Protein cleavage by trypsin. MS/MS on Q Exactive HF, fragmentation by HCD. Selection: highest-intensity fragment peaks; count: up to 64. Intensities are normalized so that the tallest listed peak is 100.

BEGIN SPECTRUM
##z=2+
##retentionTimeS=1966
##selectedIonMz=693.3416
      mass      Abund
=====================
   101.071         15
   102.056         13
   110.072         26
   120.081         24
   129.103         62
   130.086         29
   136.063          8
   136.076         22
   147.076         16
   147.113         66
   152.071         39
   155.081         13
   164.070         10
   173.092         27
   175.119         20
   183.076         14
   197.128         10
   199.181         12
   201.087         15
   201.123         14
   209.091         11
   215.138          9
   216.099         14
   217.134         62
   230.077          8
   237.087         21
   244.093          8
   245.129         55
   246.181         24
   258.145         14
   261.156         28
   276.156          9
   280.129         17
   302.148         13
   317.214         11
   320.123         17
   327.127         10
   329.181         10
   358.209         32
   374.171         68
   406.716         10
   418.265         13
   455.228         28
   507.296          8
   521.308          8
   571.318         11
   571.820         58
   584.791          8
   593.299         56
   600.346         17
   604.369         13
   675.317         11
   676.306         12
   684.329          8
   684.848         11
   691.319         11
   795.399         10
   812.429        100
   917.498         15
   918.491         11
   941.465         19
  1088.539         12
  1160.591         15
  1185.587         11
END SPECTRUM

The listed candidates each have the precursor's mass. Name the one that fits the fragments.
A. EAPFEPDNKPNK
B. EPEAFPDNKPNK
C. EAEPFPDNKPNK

Answer: A (EAPFEPDNKPNK). Matched ions (b and y): 11 for A, 6 for B and 9 for C.

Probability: 99%
Fragment matches:
a1 102.056
F immonium 120.081
y1-H2O 129.103
y1-NH3 130.086
y1 147.113
a2 173.092
b2-H2O 183.076
b2 201.087
y2 261.156
b3-H2O 280.129
int PDN 327.127
y3 358.209
int PFE 374.171
y7++ 406.716
int PDNK 455.228
y10-NH3++ 584.791
y10++ 593.299
y5 600.346
precursor-H2O++ 684.329
y7-NH3 795.399
y7 812.429
y8 941.465
y9 1088.539
y10 1185.587